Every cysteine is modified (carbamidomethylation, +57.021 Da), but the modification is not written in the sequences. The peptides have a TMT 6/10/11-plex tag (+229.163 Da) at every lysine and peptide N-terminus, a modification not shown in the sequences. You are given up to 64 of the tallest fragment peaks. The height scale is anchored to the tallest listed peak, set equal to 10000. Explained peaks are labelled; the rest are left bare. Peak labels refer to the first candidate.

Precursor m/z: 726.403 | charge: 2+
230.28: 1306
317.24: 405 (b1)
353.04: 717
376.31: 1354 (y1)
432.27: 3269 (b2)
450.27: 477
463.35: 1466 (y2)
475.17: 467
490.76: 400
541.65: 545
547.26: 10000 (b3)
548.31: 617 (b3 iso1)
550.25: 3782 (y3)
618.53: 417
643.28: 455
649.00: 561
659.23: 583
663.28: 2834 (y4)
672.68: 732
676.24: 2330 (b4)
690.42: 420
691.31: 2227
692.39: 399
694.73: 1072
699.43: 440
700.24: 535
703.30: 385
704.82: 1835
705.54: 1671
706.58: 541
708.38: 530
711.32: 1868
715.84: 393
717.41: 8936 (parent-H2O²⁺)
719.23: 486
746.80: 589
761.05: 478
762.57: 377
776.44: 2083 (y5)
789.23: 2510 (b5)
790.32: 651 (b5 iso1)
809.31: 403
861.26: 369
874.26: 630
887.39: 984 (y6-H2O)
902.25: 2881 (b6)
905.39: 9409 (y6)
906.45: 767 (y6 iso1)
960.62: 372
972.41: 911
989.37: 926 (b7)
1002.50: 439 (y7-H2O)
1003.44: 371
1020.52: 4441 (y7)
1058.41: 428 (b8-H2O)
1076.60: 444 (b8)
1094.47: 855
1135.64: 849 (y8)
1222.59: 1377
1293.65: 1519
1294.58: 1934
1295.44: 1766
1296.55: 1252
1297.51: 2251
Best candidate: SDDELLSSK - 0.99
Mods: only the fixed ones
Bond coverage: 8 of 8
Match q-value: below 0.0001
From protein: Neuron navigator 1 (Nav1, Q8CH77)
Protein positions: 202-210
Organism: Mus musculus
Observed mass: 1450.791 Da
Stretches of unproven order: none

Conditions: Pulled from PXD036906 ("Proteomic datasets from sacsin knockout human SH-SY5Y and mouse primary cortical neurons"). The biological source of the sample is Mus musculus. Digest: trypsin. Fragmentation technique: CID. Fragment tolerance: 0.5 m/z.